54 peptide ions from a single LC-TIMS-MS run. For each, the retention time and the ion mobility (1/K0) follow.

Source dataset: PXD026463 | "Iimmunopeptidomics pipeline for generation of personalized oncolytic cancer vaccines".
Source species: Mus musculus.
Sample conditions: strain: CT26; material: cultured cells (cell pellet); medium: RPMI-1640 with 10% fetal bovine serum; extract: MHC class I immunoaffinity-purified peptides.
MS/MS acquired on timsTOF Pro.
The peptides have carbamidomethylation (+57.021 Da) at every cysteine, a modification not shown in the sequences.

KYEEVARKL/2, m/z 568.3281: 9.8 min, 1/K0 0.935
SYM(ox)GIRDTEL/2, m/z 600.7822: 15.7 min, 1/K0 0.919
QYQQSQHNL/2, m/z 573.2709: 8.4 min, 1/K0 0.902
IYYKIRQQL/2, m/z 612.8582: 14.4 min, 1/K0 0.977
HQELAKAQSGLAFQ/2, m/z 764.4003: 14.5 min, 1/K0 1.043
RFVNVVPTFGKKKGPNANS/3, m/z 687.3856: 13.1 min, 1/K0 0.993
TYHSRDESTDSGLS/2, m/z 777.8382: 9.0 min, 1/K0 1.030
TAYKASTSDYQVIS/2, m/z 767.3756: 15.4 min, 1/K0 1.008
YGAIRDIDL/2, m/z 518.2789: 20.0 min, 1/K0 0.853
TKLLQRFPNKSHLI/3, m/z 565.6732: 16.6 min, 1/K0 0.882
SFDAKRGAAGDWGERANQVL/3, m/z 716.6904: 17.2 min, 1/K0 0.913
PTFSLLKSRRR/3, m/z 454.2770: 14.6 min, 1/K0 0.808
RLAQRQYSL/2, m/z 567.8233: 10.9 min, 1/K0 0.928
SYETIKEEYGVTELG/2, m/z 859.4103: 20.4 min, 1/K0 1.055
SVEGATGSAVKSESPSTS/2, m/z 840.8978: 11.7 min, 1/K0 1.093
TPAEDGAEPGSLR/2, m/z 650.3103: 12.1 min, 1/K0 0.965
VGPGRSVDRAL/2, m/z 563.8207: 11.1 min, 1/K0 0.932
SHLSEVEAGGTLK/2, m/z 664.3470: 12.1 min, 1/K0 0.995
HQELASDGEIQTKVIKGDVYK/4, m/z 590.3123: 14.9 min, 1/K0 0.914
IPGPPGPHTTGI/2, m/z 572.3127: 16.0 min, 1/K0 0.885
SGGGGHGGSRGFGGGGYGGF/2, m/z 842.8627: 13.7 min, 1/K0 1.079
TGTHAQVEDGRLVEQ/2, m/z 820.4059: 11.6 min, 1/K0 1.080
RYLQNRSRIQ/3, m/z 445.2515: 3.4 min, 1/K0 0.783
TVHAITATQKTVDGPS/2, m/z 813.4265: 11.6 min, 1/K0 1.095
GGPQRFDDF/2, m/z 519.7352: 16.1 min, 1/K0 0.833
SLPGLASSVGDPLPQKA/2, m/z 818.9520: 22.1 min, 1/K0 1.168
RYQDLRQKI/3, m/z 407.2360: 10.4 min, 1/K0 0.761
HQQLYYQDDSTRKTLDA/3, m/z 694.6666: 13.0 min, 1/K0 0.931
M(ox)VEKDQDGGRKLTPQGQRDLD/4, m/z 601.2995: 10.0 min, 1/K0 0.871
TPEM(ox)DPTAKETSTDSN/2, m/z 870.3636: 10.0 min, 1/K0 1.078
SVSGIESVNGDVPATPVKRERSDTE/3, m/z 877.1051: 14.8 min, 1/K0 1.014
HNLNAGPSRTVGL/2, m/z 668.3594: 12.8 min, 1/K0 0.979
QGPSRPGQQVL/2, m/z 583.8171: 12.0 min, 1/K0 0.912
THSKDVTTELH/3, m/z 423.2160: 2.1 min, 1/K0 0.771
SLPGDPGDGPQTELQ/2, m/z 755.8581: 19.5 min, 1/K0 1.021
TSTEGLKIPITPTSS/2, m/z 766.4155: 20.7 min, 1/K0 1.040
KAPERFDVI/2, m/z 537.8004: 14.9 min, 1/K0 0.871
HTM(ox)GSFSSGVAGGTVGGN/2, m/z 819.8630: 13.7 min, 1/K0 1.080
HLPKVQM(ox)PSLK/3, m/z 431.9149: 12.1 min, 1/K0 0.831
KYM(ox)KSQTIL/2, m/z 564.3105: 9.8 min, 1/K0 0.938
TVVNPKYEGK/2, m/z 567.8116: 9.1 min, 1/K0 0.959
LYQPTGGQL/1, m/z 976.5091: 17.8 min, 1/K0 1.103
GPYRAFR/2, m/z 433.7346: 13.0 min, 1/K0 0.823
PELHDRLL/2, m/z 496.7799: 16.8 min, 1/K0 0.858
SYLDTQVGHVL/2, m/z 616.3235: 21.4 min, 1/K0 0.956
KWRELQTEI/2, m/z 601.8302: 16.6 min, 1/K0 0.927
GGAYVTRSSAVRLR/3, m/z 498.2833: 12.1 min, 1/K0 0.849
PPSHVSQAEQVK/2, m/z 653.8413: 10.0 min, 1/K0 0.998
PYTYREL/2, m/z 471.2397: 16.5 min, 1/K0 0.845
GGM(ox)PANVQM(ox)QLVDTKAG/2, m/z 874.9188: 14.8 min, 1/K0 1.090
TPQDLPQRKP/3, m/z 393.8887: 9.6 min, 1/K0 0.717
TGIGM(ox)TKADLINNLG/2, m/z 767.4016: 19.8 min, 1/K0 1.057
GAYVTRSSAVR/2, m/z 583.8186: 10.8 min, 1/K0 0.951
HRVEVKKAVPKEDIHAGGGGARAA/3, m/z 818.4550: 9.3 min, 1/K0 1.089